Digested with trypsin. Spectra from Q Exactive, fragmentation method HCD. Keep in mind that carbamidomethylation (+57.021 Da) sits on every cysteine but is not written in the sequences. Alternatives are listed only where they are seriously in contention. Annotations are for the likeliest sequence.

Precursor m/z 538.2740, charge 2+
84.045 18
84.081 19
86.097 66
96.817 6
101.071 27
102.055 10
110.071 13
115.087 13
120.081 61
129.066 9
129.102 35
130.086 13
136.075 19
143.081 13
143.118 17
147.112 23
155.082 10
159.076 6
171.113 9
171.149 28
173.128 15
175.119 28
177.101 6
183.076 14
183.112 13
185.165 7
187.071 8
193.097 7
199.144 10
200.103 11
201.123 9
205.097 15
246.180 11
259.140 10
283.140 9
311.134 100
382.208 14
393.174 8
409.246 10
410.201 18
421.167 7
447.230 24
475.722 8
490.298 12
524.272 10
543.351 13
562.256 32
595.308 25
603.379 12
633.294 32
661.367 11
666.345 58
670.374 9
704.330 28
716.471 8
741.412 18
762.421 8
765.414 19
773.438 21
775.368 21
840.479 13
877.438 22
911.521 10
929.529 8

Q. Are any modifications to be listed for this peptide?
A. Yes. Reportable: cyclisation to pyroglutamate on the N-terminus.

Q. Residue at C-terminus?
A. Lysine (K).

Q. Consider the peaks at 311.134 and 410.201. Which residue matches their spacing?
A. A residue mass of 99.068, that of valine (V), matches the observed gap of 99.067.

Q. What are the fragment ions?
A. 147.112 -> y1 +K | 246.180 -> y2 +V | 409.246 -> y3 +Y | 524.272 -> y4 +D | 595.308 -> y5 +A | 666.345 -> y6 +A | 765.414 -> y7 +V | 183.076 -> b2 +[Gln->pyro-Glu]-QA | 311.134 -> b3 +Q | 410.201 -> b4 +V | 129.102 -> y1-H2O | 130.086 -> y1-NH3 | 393.174 -> b4-NH3 | 84.045 -> a1 | 155.082 -> a2 | 283.140 -> a3 | 382.208 -> a4 | 84.081 -> imm(K-NH3) | 101.071 -> imm(Q) | 136.075 -> imm(Y)

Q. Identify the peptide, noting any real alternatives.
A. [Gln->pyro-Glu]-QAQVAADYVK
Estimated confidence: very high, 99%
Likely co-fragmented peptide: KTPLTEAVAAADSQGR [z=3] - 175.119 -> y1 | 447.230 -> y4 | 562.256 -> y5 | 633.294 -> y6 | 670.374 -> b6 | 704.330 -> y7 | 741.412 -> b7 | 775.368 -> y8 | 840.479 -> b8 | 911.521 -> b9